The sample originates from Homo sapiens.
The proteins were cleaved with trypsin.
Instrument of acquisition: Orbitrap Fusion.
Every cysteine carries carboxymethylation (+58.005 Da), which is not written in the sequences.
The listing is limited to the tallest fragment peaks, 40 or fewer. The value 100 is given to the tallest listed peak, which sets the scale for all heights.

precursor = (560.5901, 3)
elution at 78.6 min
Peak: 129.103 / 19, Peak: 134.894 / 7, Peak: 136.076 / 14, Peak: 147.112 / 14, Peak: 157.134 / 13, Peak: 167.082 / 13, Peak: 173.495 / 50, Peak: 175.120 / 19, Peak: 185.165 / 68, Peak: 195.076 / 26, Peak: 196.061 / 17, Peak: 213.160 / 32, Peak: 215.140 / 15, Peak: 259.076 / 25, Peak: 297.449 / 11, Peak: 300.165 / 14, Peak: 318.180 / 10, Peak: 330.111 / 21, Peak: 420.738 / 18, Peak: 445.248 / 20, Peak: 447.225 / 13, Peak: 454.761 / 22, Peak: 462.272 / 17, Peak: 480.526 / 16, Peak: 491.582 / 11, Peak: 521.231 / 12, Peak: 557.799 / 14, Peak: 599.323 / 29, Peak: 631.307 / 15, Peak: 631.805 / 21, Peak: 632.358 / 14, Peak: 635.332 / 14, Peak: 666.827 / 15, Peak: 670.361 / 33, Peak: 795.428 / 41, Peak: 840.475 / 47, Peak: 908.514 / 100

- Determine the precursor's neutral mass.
  Multiplying (m/z − 1.00728) by 3 gives a neutral mass of 1678.748 Da.

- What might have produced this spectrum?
  EM(ox)AAM(ox)CLGLAHSLSR - confident

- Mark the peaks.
  175.12 (y1), 259.08 (b2-18), 300.17 (y5^2), 330.11 (b3-18), 420.74 (y8^2), 445.25 (y4-17), 462.27 (y4), 599.32 (y5), 631.31 (y11^2), 631.81 (y11^2 13C), 666.83 (y12^2), 670.36 (y6), 840.48 (y8)

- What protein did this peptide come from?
  Nucleolar protein 58 (NOP58, Q9Y2X3), residues 134 to 148.

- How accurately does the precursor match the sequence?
  Taking 560.5898 as the calculated m/z, the error equals +0.5 ppm.

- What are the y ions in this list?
  y1, y4, y5, y6, y8, y11 and y12.